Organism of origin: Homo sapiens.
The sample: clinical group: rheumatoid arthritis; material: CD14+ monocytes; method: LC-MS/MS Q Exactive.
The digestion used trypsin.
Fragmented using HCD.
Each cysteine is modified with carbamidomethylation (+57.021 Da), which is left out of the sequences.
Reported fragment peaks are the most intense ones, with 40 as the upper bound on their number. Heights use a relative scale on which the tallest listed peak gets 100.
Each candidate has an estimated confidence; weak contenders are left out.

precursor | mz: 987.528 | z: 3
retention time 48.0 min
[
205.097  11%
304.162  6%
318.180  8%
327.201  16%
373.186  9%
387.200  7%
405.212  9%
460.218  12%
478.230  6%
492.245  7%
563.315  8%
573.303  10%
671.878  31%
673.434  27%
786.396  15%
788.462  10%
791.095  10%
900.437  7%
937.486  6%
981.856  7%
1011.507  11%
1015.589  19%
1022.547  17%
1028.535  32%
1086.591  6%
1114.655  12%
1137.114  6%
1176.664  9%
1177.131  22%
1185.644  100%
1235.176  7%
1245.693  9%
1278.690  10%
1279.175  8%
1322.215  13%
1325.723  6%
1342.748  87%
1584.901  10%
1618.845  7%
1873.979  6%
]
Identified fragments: 304.162 is y2 +ER | 673.434 is y5 +KLK | 788.462 is y6 +D | 1015.589 is y8 +NL | 1114.655 is y9 +V | 1245.693 is y10 +M | 1342.748 is y11 +P | 671.878 is y11²⁺ | 1584.901 is y13 +NK | 1873.979 is y16 +SSD | 937.486 is y16²⁺ | 1022.547 is y18²⁺ +GL | 1086.591 is y19²⁺ +K | 1137.114 is y20²⁺ +T | 1185.644 is y21²⁺ +P | 1235.176 is y22²⁺ +V | 1278.690 is y23²⁺ +S | 1322.215 is y24²⁺ +S | 205.097 is b2 +FG | 318.180 is b3 +I | 405.212 is b4 +S | 492.245 is b5 +S | 1618.845 is b16 | 1325.723 is y11-NH3 | 1177.131 is y21-NH3²⁺ | 387.200 is b4-H2O | 573.303 is b6-H2O | 981.856 is parent-NH3³⁺ | 327.201 is internal PTK
Proposed sequence: FGISSVPTKGLSSDNKPMVNLDKLKER
Probability: 0.99
Chemical formula: C129H218N36O41S | Calculated mass: 2959.5801 Da | Share of listed intensity explained: 79% | Cleavages seen: 17 of 26 | Organism: Homo sapiens | Observed mass: 2959.562 Da | Residues the ladder does not order: F1-G2, G10-L11, S12-D14, N15-K16, N20-L21, K23-K25, E26-R27